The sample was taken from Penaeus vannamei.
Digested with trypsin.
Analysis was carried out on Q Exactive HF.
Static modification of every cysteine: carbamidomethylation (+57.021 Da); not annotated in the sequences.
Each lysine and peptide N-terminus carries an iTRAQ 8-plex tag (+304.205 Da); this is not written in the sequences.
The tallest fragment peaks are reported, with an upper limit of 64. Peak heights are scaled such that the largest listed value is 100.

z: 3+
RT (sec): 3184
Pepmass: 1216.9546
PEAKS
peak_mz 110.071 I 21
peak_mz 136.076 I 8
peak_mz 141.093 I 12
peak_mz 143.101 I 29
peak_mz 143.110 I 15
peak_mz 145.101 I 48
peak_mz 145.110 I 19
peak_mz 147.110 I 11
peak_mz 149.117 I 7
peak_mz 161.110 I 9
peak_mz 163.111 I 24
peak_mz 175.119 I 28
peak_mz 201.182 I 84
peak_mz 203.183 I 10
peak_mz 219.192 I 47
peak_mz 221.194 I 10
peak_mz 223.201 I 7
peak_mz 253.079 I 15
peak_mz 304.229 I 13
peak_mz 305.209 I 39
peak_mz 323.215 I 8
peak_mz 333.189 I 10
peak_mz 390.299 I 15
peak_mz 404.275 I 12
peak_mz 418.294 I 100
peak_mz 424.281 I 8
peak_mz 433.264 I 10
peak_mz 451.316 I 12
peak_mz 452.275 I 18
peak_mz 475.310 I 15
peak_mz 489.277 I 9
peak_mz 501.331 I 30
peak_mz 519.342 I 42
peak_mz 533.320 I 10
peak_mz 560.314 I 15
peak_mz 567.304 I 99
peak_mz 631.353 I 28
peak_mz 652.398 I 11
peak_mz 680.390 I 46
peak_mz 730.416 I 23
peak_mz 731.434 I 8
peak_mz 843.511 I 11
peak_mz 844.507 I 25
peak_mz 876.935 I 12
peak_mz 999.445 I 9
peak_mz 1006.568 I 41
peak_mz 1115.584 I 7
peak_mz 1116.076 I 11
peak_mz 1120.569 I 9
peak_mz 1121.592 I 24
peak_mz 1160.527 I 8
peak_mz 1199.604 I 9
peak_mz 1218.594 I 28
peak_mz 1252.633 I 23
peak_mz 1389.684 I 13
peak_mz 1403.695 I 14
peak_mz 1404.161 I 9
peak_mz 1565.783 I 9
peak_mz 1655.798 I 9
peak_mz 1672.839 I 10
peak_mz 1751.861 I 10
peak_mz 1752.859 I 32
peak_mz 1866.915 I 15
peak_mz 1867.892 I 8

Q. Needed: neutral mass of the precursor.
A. Neutral mass = 3 × (m/z − 1.00728) = 3647.842 Da.

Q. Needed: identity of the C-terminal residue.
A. R, arginine.

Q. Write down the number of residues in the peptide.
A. Peptide length = 26 residues.

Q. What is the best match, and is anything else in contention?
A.
* LTPLDFEKDDDTNFHMDYIVAASNLR (0.99)

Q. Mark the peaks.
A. {"110.07": "Imm-H", "136.08": "Imm-Y", "175.12": "y1", "390.30": "a1", "418.29": "b1", "489.28": "y4", "501.33": "b2-H2O", "519.34": "b2", "560.31": "y5", "631.35": "y6", "730.42": "y7", "843.51": "y8", "844.51": "b5", "1006.57": "y9", "1121.59": "y10", "1252.63": "y11", "1389.68": "y12", "1403.70": "b18^2", "1751.86": "y15"}

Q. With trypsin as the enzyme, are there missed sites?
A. 1 altogether: after K8.

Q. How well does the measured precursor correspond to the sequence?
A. Referenced to the computed m/z of 1216.9537, the error is +0.8 ppm.

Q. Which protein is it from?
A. E1 ubiquitin-activating enzyme (C7M84_022108, A0A423U7J2), residues 802 to 827.